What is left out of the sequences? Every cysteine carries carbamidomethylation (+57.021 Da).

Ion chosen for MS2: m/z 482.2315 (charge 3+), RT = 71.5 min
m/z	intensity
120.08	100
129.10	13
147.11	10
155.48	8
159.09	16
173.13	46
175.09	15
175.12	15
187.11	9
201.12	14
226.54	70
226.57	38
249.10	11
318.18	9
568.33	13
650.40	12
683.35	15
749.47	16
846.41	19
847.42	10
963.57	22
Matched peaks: 120.08 [imm(F)]; 846.41 [y6]; 159.09 [imm(W)]; 175.12 [y1]; 683.35 [y5]; 568.33 [y4]
Suggested sequence: FWQHYDVFFR
Certainty: fairly confident
PTMs: none | Formula: C73H89N17O15 | Precursor mass error: +0.2 ppm | Explained intensity: 37% | Backbone bonds with an ion: 4 of 9 | Residues whose order the peaks leave open: F1-H4, V7-F9

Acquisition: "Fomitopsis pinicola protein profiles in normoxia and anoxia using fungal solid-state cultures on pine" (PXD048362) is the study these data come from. Sample from Fomitopsis pinicola. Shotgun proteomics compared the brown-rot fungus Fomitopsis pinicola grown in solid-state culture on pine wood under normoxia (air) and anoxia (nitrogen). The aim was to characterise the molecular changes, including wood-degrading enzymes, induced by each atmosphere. The protease used was trypsin. Instrument of acquisition: Orbitrap Exploris 480.